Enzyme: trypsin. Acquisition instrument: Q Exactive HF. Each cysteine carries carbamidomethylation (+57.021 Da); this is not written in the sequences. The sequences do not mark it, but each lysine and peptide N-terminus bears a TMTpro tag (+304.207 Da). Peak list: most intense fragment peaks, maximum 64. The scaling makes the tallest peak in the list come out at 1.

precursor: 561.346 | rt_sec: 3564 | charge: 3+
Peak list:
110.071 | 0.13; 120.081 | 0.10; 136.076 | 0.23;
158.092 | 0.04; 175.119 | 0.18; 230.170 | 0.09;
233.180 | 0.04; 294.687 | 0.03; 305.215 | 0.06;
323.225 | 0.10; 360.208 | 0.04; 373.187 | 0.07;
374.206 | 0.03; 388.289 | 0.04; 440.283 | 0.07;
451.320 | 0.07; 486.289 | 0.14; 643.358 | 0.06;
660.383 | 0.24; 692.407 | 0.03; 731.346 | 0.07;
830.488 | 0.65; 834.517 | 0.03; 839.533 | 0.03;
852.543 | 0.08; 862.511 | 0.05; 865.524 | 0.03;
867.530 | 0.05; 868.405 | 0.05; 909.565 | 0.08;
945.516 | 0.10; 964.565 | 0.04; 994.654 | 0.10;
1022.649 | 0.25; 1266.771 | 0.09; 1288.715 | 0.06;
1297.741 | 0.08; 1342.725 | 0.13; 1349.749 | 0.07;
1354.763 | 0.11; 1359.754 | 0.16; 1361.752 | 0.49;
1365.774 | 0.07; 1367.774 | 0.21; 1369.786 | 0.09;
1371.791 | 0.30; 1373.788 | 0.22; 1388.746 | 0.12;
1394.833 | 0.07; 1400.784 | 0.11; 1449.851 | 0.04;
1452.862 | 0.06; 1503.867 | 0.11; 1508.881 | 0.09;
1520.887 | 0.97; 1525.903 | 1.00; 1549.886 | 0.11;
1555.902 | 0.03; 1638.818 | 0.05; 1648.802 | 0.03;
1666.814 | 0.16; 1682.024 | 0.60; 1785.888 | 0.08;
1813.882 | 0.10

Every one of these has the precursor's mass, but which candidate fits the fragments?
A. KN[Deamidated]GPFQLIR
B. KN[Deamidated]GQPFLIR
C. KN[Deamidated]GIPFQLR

Best fit: C

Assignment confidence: 99%
Explained peaks:
830.488,y7+
1682.024,precursor+
1022.649,b4+
660.383,y5+
175.119,y1+
994.654,a4+
120.081,Imm-F
945.516,y8+
1266.771,b6+
909.565,b3+
852.543,b2+
373.187,internal-PFQ
1394.833,b7+
305.215,cleaved tag
643.358,y5-NH3+
158.092,y1-NH3+